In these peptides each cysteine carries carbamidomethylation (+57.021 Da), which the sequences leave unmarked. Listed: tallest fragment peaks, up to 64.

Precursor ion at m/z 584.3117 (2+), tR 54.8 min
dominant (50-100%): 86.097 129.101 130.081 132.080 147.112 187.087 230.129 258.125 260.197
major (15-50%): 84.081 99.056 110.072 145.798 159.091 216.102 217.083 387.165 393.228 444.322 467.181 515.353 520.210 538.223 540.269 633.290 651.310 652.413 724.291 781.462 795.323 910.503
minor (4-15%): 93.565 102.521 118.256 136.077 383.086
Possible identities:
1. AWEEHAAILK (99%)
Modifications: none; Calculated mass: 1166.6084 Da; Matched intensity: 59%; Protein match: Aminopeptidase PepS (pepS, A0A0H2ZQA9); Order taken from the database: A1-W2, A7-I8
Annotated peaks:
230.129 a2
258.125 b2
147.112 y1
86.097 imm. L/I
129.101 y1-H2O
260.197 y2
84.081 imm. K-NH3
652.413 y6
724.291 b6
110.072 imm. H
910.503 y8
159.091 imm. W
540.269 y9-NH3(2+)
515.353 y5
444.322 y4
781.462 y7
387.165 b3
393.228 int(HAAI)

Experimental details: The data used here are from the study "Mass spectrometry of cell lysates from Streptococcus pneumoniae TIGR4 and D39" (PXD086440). Species listed for the study: Streptococcus pneumoniae TIGR4 and Streptococcus pneumoniae D39. The sample: strain: D39; genotype: wild type; material: cell lysate; extract: size-exclusion fractions 4-5, >10 kDa, SDS-PAGE band. Protein cleavage by trypsin. MS used: Q Exactive HF.